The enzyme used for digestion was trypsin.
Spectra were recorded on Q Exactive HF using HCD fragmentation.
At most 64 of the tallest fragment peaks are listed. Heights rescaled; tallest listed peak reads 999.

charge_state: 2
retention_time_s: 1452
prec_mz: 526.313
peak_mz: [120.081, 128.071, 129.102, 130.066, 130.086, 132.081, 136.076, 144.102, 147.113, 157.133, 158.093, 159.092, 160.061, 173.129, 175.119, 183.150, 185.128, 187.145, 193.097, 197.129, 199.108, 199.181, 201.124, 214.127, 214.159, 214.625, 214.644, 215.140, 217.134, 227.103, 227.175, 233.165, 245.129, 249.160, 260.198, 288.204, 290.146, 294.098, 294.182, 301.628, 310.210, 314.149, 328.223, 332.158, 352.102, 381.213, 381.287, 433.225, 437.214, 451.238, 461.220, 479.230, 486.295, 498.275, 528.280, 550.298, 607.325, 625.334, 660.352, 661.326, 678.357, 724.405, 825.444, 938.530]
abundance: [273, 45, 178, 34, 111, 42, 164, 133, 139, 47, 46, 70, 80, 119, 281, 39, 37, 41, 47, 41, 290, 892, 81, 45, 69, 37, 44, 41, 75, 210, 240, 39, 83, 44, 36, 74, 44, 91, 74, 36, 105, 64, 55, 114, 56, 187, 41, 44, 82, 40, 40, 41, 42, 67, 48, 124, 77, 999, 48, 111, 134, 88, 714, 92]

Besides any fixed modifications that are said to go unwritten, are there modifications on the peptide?
No modifications to list.

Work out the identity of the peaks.
mz,ion
147.11,y1 +K
294.18,y2 +F
381.21,y3 +S
528.28,y4 +F
625.33,y5 +P
724.41,y6 +V
825.44,y7 +T
938.53,y8 +I
227.18,b2 +II
328.22,b3 +T
129.10,y1-H2O
130.09,y1-NH3
607.33,y5-H2O
310.21,b3-H2O
199.18,a2
173.13,int(TV-CO)
187.15,int(IT-CO)
197.13,int(VP)
201.12,int(TV)
215.14,int(IT)
217.13,int(PF-CO)
245.13,int(PF)
314.15,int(PFS-H2O)
332.16,int(PFS)
479.23,int(PFSF)
120.08,imm(F)

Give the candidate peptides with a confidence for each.
IITVPFSFK
ID confidence: firm, 99%
Next best: none close

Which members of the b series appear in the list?
b2 and b3.

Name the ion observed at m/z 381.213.
m/z 381.213 is identified as y3, representing the last 3 residues (SFK), charge 1+.